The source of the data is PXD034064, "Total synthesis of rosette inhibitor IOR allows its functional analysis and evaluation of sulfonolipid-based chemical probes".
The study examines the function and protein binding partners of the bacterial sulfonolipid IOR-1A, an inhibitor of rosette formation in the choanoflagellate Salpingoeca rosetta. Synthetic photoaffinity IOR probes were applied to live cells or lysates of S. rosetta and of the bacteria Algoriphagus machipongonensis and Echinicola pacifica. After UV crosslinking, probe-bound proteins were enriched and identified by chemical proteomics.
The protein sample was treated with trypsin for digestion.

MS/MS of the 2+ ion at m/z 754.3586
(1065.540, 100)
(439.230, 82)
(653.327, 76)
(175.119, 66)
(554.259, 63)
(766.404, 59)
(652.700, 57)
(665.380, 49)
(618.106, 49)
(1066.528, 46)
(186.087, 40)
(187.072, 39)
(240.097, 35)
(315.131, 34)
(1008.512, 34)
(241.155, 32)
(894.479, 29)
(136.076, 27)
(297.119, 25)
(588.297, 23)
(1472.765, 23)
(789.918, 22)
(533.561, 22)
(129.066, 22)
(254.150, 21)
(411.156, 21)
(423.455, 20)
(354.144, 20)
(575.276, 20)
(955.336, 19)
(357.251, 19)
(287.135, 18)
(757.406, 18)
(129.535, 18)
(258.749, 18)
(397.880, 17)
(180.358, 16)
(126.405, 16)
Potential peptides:
- AGGEQGNQLVDTYR, 0.99
Chemical formula: C62H98N20O24; Mass error: -2.4 ppm; Matched intensity: 56%; Bonds covered: 11 of 13; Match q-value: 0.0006; Order taken from the database: A1-G2, T12-Y13
Peak labels: 129.07 is b2, 136.08 is imm. Y, 175.12 is y1, 186.09 is b3, 187.07 is int. GE, 287.14 is a4, 297.12 is b4-H2O, 315.13 is b4, 439.23 is y3, 554.26 is y4, 588.30 is y10-H2O^2+, 653.33 is y5, 766.40 is y6, 894.48 is y7, 1008.51 is y8, 1065.54 is y9